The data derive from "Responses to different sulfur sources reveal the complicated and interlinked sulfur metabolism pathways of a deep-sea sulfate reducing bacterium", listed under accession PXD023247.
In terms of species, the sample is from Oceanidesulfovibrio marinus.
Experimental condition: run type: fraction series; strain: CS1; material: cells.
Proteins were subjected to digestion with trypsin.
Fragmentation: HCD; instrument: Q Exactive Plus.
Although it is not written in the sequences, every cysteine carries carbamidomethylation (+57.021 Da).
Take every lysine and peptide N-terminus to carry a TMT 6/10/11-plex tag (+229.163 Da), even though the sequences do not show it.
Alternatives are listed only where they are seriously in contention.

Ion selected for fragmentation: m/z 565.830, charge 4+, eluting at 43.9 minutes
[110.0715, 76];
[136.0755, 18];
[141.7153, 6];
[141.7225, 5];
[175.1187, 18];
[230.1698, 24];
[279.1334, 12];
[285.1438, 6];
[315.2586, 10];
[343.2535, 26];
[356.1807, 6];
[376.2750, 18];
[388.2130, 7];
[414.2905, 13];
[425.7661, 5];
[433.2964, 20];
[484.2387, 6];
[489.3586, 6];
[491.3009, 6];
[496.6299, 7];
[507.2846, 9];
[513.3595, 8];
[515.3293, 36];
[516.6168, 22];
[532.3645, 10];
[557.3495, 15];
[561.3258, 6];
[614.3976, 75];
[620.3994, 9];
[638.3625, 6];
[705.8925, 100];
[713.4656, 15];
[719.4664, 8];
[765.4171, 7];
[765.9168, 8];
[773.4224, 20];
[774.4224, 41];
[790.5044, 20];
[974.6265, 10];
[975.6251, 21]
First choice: IVDTDVGRPIDHVVNILR
Certainty: fairly confident, 90%
Modifications: only the fixed ones; Elemental formula: C97[13C]4H171N28[15N]O29; Share of listed intensity explained: 69%; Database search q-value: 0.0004; Measured neutral mass: 2259.291 Da; Residues the ladder does not order: V2-D3, T4-D5, V6-D11, N15-L17
Fragment ions:
[110.0715, 76] imm(H);
[136.0755, 18] unassigned;
[141.7153, 6] unassigned;
[141.7225, 5] unassigned;
[175.1187, 18] y1;
[230.1698, 24] whole tag;
[279.1334, 12] unassigned;
[285.1438, 6] unassigned;
[315.2586, 10] a1;
[343.2535, 26] b1;
[356.1807, 6] unassigned;
[376.2750, 18] unassigned;
[388.2130, 7] unassigned;
[414.2905, 13] unassigned;
[425.7661, 5] y7++;
[433.2964, 20] unassigned;
[484.2387, 6] unassigned;
[489.3586, 6] unassigned;
[491.3009, 6] unassigned;
[496.6299, 7] y13+++;
[507.2846, 9] unassigned;
[513.3595, 8] unassigned;
[515.3293, 36] y4;
[516.6168, 22] b12+++;
[532.3645, 10] unassigned;
[557.3495, 15] b3;
[561.3258, 6] p-H2O++++;
[614.3976, 75] y5;
[620.3994, 9] unassigned;
[638.3625, 6] unassigned;
[705.8925, 100] b11++;
[713.4656, 15] y6;
[719.4664, 8] unassigned;
[765.4171, 7] b12-H2O++;
[765.9168, 8] b12-H2O++ 13C;
[773.4224, 20] b5;
[774.4224, 41] b12++;
[790.5044, 20] unassigned;
[974.6265, 10] unassigned;
[975.6251, 21] unassigned